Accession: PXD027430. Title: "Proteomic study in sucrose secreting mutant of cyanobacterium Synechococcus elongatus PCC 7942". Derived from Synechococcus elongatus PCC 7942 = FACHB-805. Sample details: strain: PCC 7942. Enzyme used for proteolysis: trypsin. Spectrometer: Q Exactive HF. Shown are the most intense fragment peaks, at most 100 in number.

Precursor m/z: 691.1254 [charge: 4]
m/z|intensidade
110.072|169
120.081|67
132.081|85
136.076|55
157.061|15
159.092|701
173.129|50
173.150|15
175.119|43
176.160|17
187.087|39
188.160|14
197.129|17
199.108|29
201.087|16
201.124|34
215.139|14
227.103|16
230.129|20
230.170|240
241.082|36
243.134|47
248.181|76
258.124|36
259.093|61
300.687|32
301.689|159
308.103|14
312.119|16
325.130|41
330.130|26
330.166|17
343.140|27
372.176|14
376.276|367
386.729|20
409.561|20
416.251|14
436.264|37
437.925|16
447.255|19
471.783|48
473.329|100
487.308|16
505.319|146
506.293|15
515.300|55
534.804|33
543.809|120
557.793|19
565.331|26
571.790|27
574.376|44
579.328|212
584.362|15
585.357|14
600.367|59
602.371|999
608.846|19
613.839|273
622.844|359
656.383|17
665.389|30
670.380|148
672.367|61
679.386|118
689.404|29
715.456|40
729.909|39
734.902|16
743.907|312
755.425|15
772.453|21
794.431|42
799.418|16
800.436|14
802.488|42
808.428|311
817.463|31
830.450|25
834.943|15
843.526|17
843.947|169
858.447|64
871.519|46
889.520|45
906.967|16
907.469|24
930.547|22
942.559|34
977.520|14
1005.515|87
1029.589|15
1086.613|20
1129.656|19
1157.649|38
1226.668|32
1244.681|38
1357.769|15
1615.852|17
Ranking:
* (+229.16)-RVDTAVASGASLEEAWSSIPEK(+229.16) [0.99]
Mods: a TMT 6/10/11-plex tag on the N-terminus and a TMT 6/10/11-plex tag on K22 | Formula: C115[13C]8H199N29[15N]2O40 | Monoisotopic mass: 2760.4700 Da | Bond coverage: 18 of 21 | From protein: Photosystem II CP47 reaction center protein (psbB, P31094) | Position in protein: 287-308 | Observed mass: 2760.472 Da | Stretches of unproven order: R1-D3, T4-A5
Ion assignments:
376.276,y1
505.319,y2
602.371,y3
301.689,y3²⁺
715.456,y4
802.488,y5
889.520,y6
600.367,b3
300.687,b3²⁺
772.453,b5
386.729,b5²⁺
871.519,b6
436.264,b6²⁺
942.559,b7
471.783,b7²⁺
1029.589,b8
515.300,b8²⁺
1086.613,b9
543.809,b9²⁺
1157.649,b10
579.328,b10²⁺
1244.681,b11
622.844,b11²⁺
1357.769,b12
679.386,b12²⁺
743.907,b13²⁺
1615.852,b14
808.428,b14²⁺
843.947,b15²⁺
487.308,y2-H2O
584.362,y3-H2O
858.447,y14-NH3²⁺
755.425,b5-NH3
506.293,b8-H2O²⁺
534.804,b9-H2O²⁺
1226.668,b11-H2O
613.839,b11-H2O²⁺
670.380,b12-H2O²⁺
734.902,b13-H2O²⁺
799.418,b14-H2O²⁺
834.943,b15-H2O²⁺
843.526,a6
1129.656,a10
173.129,internal SL-CO
199.108,internal PE-CO
201.087,internal EA
201.124,internal SL
215.139,internal LE-CO
227.103,internal PE
230.129,internal AW-CO
241.082,internal EE-H2O
243.134,internal LE
258.124,internal AW
259.093,internal EE
312.119,internal EEA-H2O
330.130,internal EEA
330.166,internal SLE
372.176,internal LEE
159.092,Imm-W
230.170,cleaved tag